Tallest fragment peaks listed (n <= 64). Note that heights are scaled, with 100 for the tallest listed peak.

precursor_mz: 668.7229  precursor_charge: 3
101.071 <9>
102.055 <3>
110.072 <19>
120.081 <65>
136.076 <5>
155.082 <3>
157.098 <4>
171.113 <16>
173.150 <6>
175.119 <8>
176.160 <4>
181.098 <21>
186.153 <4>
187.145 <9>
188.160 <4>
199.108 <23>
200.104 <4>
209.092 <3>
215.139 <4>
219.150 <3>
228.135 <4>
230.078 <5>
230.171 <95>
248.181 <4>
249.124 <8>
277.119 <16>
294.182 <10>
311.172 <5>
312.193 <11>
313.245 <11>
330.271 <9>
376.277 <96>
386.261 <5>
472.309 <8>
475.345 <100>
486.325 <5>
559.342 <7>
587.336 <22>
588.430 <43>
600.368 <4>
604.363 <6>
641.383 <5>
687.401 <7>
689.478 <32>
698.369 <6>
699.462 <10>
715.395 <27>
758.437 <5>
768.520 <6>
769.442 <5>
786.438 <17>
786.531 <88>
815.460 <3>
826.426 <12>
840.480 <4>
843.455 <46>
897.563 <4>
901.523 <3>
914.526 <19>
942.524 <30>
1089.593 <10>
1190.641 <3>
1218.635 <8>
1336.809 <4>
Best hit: DNK[+229.1629]QAGVFEPTIVK[+229.1629]
Confidence: secure, 99%
Not ruled out: nothing close
Calculated mass: 2003.1457 Da
Intensity explained: 88%
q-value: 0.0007
Neutral mass: 2003.147 Da
Residues whose order the peaks leave open: D1-N2
Identified fragments:
101.071 <9> imm. Q
102.055 <3> imm. E
110.072 <19> ?
120.081 <65> imm. F
136.076 <5> ?
155.082 <3> ?
157.098 <4> internal GV
171.113 <16> internal PT-CO
173.150 <6> ?
175.119 <8> ?
176.160 <4> ?
181.098 <21> internal PT-H2O
186.153 <4> ?
187.145 <9> internal TI-CO
188.160 <4> ?
199.108 <23> internal PT
200.104 <4> internal QA
209.092 <3> ?
215.139 <4> internal TI
219.150 <3> ?
228.135 <4> internal AGV
230.078 <5> b2
230.171 <95> tag ion
248.181 <4> ?
249.124 <8> internal FE-CO
277.119 <16> internal FE
294.182 <10> internal PTI-H2O
311.172 <5> ?
312.193 <11> internal PTI
313.245 <11> ?
330.271 <9> ?
376.277 <96> y1
386.261 <5> ?
472.309 <8> internal NK[+229.1629]
475.345 <100> y2
486.325 <5> internal K[+229.1629]Q
559.342 <7> a3
587.336 <22> b3
588.430 <43> y3
600.368 <4> internal NK[+229.1629]Q
604.363 <6> ?
641.383 <5> ?
687.401 <7> a4
689.478 <32> y4
698.369 <6> b4-NH3
699.462 <10> ?
715.395 <27> b4
758.437 <5> a5
768.520 <6> y5-H2O
769.442 <5> ?
786.438 <17> b5
786.531 <88> y5
815.460 <3> a6
826.426 <12> b6-NH3
840.480 <4> ?
843.455 <46> b6
897.563 <4> y6-H2O
901.523 <3> ?
914.526 <19> a7
942.524 <30> b7
1089.593 <10> b8
1190.641 <3> a9
1218.635 <8> b9
1336.809 <4> ?

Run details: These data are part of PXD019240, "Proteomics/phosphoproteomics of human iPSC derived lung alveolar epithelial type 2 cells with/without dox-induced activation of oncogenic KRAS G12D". Origin (species): Homo sapiens. Recorded for this sample: strain: iPSC line with NKX2-1 GFP and SFTPC tdTomato reporters; material: iPSC-derived alveolar epithelial type 2 cells; genotype: doxycycline-inducible KRAS G12D in AAVS1; extract: whole proteome; tmt mix: doxycycline vs vehicle. The proteins underwent trypsin digestion. Analysis was carried out on Q Exactive HF-X. Fragments with a clear isotope pattern were recalculated as singly charged ions.